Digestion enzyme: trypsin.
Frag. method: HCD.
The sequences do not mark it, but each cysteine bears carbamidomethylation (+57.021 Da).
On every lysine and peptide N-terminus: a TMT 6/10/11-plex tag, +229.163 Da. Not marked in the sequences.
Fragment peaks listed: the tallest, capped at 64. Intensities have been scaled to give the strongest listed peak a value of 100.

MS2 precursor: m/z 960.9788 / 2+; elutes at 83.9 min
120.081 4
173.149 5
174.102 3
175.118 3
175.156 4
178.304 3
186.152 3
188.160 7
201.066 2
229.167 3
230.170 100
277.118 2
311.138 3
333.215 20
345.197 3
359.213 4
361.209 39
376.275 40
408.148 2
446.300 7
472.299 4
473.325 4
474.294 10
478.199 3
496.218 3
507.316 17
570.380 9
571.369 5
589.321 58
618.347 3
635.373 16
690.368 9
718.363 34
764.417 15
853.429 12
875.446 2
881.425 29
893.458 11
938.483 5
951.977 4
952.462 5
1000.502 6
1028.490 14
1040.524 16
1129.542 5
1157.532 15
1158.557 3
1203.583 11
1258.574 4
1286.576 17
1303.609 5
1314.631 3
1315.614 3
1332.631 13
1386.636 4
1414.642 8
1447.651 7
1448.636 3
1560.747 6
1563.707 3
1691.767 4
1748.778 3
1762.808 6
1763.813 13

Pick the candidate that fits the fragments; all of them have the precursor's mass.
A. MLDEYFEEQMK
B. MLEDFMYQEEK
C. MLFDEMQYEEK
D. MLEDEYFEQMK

A.

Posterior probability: 99%
Assigned peaks:
m/z 230.170: cleaved tag
m/z 589.321: b3+
m/z 376.275: y1+
m/z 361.209: b1+
m/z 718.363: b4+
m/z 881.425: b5+
m/z 333.215: a1+
m/z 507.316: y2+
m/z 1286.576: b8+
m/z 635.373: y3+
m/z 1040.524: y6+
m/z 764.417: y4+
m/z 1157.532: b7+
m/z 1028.490: b6+
m/z 1332.631: y8+
m/z 853.429: a5+
m/z 1203.583: y7+
m/z 893.458: y5+
m/z 474.294: b2+
m/z 690.368: a4+
m/z 1414.642: b9+
m/z 446.300: a2+
m/z 1447.651: y9+
m/z 1560.747: y10+
m/z 1000.502: a6+
m/z 952.462: precursor-NH3++
m/z 1129.542: a7+
m/z 951.977: precursor-H2O++
m/z 1386.636: a9+
m/z 120.081: imm F
m/z 618.347: y3-NH3+
m/z 1314.631: y8-H2O+
m/z 1315.614: y8-NH3+
m/z 311.138: internal-YF
m/z 277.118: internal-FE
m/z 875.446: y5-H2O+